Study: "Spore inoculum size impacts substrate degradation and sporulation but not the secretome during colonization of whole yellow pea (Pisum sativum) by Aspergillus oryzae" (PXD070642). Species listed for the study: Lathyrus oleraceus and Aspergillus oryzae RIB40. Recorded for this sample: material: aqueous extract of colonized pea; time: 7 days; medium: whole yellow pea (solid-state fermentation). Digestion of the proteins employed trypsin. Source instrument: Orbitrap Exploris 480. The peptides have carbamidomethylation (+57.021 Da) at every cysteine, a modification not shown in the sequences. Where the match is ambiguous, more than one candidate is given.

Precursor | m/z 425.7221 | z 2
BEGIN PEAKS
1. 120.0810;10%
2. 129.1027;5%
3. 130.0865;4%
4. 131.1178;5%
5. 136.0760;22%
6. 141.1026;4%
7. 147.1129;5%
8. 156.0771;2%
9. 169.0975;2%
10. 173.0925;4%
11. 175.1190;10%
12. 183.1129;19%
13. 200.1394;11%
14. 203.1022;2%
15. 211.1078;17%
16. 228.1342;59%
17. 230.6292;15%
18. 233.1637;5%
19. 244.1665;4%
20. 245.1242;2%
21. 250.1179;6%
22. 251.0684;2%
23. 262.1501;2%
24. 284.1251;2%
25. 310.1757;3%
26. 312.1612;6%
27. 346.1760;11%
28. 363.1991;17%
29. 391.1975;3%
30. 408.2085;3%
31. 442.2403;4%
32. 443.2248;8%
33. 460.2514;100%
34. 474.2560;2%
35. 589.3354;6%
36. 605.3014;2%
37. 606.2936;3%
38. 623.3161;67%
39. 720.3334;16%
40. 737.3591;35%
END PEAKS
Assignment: LNYPTSR
How sure: 99%
Elemental formula: C37H59N11O12
Precursor mass error: -5.7 ppm
Matched intensity: 81%
Backbone bonds with an ion: 6 of 6
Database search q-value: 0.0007
Protein's organism: Aspergillus oryzae
Neutral mass: 849.430 Da
Ion assignments: Imm-Y at 136.0760 | y1 at 175.1190 | a2 at 200.1394 | b2-NH3 at 211.1078 | b2 at 228.1342 | y4²⁺ at 230.6292 | y2-NH3 at 245.1242 | y2 at 262.1501 | y5²⁺ at 312.1612 | y3-NH3 at 346.1760 | y3 at 363.1991 | b3 at 391.1975 | y4-H2O at 442.2403 | y4-NH3 at 443.2248 | y4 at 460.2514 | y5-H2O at 605.3014 | y5-NH3 at 606.2936 | y5 at 623.3161 | y6-NH3 at 720.3334 | y6 at 737.3591